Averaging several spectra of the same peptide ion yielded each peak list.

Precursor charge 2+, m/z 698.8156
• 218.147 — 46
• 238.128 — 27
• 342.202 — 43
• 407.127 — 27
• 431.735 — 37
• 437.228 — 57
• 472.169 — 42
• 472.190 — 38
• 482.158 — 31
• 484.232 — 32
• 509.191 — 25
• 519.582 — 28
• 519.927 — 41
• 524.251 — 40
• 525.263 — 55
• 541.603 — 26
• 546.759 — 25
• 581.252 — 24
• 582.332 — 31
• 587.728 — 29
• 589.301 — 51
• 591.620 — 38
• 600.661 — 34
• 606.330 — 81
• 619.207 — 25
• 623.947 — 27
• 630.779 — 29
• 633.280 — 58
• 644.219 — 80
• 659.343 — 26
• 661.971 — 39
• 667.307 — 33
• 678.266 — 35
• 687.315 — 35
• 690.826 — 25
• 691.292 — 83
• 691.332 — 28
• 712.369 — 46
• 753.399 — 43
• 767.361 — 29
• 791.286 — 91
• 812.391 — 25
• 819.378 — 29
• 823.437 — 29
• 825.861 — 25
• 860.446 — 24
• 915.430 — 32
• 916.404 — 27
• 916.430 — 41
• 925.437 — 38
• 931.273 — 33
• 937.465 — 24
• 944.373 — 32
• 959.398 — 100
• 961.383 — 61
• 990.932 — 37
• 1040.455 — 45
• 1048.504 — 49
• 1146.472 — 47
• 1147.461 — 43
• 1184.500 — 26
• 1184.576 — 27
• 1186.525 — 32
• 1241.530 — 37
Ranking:
- HLNAGIFGN[Deamidated]GSDGH (prob. 99%)
PTMs: deamidation on N9 | Matched intensity: 28% | Backbone bonds with an ion: 7 of 13
Assignments: y(5) 472.17, y(7) 644.22, y(8) 791.29, y(10) 961.38, y(12) 1146.47, b(6) 606.33, b(7) 753.40, b(9) 925.44, b(12) 1184.50, b(13) 1241.53, y(10)-NH3 944.37, y(10)-H2O 2+ 472.19, b(6)-NH3 589.30, y(12) isotope 1147.46

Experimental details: The sample was prepared from Zea mays. MS2 fragmentation method: CID.